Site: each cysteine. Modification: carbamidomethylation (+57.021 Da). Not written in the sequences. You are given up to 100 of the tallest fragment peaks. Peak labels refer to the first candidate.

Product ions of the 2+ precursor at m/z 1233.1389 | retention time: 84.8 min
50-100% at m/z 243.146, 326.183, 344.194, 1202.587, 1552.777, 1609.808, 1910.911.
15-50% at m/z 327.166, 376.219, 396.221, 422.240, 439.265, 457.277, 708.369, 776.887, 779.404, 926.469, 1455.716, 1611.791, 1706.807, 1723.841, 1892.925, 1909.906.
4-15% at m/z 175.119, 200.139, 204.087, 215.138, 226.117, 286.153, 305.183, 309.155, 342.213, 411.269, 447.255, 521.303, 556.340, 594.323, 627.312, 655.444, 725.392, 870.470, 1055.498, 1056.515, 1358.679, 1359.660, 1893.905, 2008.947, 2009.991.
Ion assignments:
* 305.183 = y3
* 376.219 = y4
* 447.255 = y5
* 594.323 = y6
* 708.369 = y7
* 779.404 = y8
* 926.469 = y9
* 1055.498 = y10
* 1202.587 = y11
* 1358.679 = y13
* 1455.716 = y14
* 1552.777 = y15
* 776.887 = y15++
* 1609.808 = y16
* 1723.841 = y17
* 1909.906 = y18
* 243.146 = b2
* 344.194 = b3
* 457.277 = b4
* 556.340 = b5
* 1706.807 = y17-NH3
* 1892.925 = y18-NH3
* 226.117 = b2-NH3
* 326.183 = b3-H2O
* 327.166 = b3-NH3
* 439.265 = b4-H2O
* 725.392 = b6-NH3
* 215.138 = internal TI
* 286.153 = internal VW
* 309.155 = internal GPPG
* 627.312 = internal PPGVFE
* 1910.911 = y18 M+1
Best candidate: AK[Carbamyl]TIVWNGPPGVFEFANFAAGTK (90%)
PTMs: carbamylation on K2
Chemical formula: C116H169N29O31
Calculated monoisotopic mass: 2464.2539 Da
Mass error: +3.8 ppm
Protein match: Phosphoglycerate kinase (DPMN_103136, A0A9D4H9A4)
Location: 329-351
Species: Dreissena polymorpha

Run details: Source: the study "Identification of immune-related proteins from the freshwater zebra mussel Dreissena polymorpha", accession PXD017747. The specimen is from Dreissena polymorpha. Protease used: trypsin. Which instrument? Q Exactive HF.